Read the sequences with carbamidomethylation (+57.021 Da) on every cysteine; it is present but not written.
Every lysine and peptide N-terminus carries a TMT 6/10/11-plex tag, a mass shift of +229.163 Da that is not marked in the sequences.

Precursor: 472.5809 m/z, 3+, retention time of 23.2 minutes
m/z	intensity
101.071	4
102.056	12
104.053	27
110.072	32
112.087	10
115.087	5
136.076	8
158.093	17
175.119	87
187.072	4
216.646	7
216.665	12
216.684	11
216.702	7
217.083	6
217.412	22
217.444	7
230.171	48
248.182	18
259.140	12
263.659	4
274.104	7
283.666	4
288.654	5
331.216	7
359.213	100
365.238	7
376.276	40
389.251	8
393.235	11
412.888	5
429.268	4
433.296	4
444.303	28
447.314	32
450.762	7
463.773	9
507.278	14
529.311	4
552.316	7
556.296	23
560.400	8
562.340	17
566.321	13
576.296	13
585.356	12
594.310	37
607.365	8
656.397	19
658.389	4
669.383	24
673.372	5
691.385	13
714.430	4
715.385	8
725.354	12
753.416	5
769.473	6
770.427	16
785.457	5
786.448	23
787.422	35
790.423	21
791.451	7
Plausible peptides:
1) YNSMEDAK, probability 99%
Mods: only the fixed ones | Theoretical neutral mass: 1414.7168 Da | Mass error: +2.9 ppm | Bond coverage: 7 of 7 | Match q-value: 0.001 | Protein match: protein disulfide-isomerase (Txndc5, A0ABK0M279) | Residues: 107-114 | Species: Rattus norvegicus | Order not shown by the fragments: none
Interpreted peaks:
mz,ion
376.276,y1+
447.314,y2+
562.340,y3+
691.385,y4+
393.235,b1+
507.278,b2+
594.310,b3+
725.354,b4+
673.372,y4-H2O+
576.296,b3-H2O+
365.238,a1+
566.321,a3+
102.056,imm. E
104.053,imm. M
136.076,imm. Y
230.171,whole tag

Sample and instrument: Sample source (organism): Rattus norvegicus. Experimental condition: material: adenohypophysis; multiplexed conditions: negative control and GnRH (gonadorelin) treated. Protease: trypsin. Instrument = Q Exactive HF; fragmentation = HCD.